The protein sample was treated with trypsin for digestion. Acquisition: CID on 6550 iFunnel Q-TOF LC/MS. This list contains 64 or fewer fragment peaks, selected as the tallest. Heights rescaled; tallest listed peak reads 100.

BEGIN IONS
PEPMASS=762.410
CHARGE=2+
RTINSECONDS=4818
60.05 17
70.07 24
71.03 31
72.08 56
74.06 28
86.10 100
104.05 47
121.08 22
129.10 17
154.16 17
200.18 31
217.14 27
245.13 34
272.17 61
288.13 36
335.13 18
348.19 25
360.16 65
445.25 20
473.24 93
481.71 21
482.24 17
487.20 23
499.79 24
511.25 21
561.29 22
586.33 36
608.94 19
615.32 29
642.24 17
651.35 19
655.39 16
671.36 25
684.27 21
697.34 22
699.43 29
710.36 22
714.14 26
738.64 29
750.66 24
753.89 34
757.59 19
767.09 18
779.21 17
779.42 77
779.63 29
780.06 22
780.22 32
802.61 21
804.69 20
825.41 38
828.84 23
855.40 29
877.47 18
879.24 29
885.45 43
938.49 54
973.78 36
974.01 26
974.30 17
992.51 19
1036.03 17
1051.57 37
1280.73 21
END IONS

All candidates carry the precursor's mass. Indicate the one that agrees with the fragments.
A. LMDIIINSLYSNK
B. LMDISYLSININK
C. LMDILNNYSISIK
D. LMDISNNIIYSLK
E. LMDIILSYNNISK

Chosen: A (LMDIIINSLYSNK). Matching the b and y ions to the spectrum gives 9 for A, 4 for B, 6 for C, 4 for D and 7 for E.

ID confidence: 0.99
Explained peaks: y(3) 348.19; y(4) 511.25; y(7) 825.41; y(8) 938.49; y(9) 1051.57; b(2) 245.13; b(3) 360.16; b(4) 473.24; b(5) 586.33; y(1)-H2O 129.10; y(12)-NH3^2 697.34; a(2) 217.14; precursor-NH3^2 753.89; Imm-L/I 86.10; Imm-M 104.05